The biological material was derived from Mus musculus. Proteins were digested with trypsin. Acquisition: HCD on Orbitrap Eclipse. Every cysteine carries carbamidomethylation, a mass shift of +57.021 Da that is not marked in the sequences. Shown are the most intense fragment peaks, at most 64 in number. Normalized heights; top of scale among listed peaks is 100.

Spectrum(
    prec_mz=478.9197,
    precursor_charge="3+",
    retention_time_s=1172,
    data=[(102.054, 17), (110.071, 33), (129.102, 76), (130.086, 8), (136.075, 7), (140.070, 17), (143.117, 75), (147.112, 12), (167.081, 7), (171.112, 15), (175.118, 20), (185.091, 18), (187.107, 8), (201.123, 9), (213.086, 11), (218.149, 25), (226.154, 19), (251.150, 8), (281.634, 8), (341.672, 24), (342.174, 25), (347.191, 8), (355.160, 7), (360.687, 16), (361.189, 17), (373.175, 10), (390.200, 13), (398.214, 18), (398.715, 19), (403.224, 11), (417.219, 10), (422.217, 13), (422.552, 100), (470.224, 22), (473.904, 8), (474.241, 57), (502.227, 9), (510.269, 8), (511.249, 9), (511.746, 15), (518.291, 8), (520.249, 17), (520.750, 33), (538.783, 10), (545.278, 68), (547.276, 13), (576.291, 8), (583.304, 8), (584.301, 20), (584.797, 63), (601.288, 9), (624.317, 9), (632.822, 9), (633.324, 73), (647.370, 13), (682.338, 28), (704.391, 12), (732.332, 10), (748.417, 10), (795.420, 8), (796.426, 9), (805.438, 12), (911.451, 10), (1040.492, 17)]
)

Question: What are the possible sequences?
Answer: AVPKEDIHAGGGGAR - very strong

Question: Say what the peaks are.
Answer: {"143.117": "a2", "545.278": "y7", "474.241": "y6", "110.071": "Imm-H", "682.338": "y8", "341.672": "y8++", "470.224": "int PKED", "584.301": "y12++", "175.118": "y1", "398.214": "y9++", "520.249": "y11++", "102.054": "Imm-E", "171.112": "b2", "422.217": "y13+++", "417.219": "y5", "632.822": "y13++", "511.249": "y11-H2O++", "795.420": "y9", "583.304": "int PKEDI"}